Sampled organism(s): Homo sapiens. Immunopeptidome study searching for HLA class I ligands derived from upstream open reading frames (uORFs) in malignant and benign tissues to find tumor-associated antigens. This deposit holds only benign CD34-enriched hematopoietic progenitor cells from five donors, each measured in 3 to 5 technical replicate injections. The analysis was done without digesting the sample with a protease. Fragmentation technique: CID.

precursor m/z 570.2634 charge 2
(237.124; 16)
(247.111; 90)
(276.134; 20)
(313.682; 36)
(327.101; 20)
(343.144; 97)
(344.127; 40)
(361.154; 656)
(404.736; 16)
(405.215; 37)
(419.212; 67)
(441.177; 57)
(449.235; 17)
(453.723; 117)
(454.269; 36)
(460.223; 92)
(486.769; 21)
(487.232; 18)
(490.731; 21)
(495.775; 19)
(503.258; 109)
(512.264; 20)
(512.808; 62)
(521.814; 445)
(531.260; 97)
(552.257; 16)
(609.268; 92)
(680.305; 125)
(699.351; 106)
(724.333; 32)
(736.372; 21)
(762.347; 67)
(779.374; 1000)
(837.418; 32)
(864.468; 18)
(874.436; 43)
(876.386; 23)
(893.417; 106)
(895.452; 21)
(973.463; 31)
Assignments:
247.111 → y2+ +PM
361.154 → y3+ +N
460.223 → y4+ +V
531.260 → y5+ +A
699.351 → y7+ +PA
441.177 → b3+ +YYN
609.268 → b5+ +PA
680.305 → b6+ +A
779.374 → b7+ +V
893.417 → b8+ +N
343.144 → y3-H2O+
344.127 → y3-NH3+
762.347 → b7-NH3+
876.386 → b8-NH3+
Likeliest peptide: YYNPAAVNPM (99%)
Mods: none; Elemental formula: C52H74N12O15S; Monoisotopic mass: 1138.5117 Da; Backbone bonds with an ion: 5 of 9; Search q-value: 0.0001; Species: Homo sapiens; Measured neutral mass: 1138.512 Da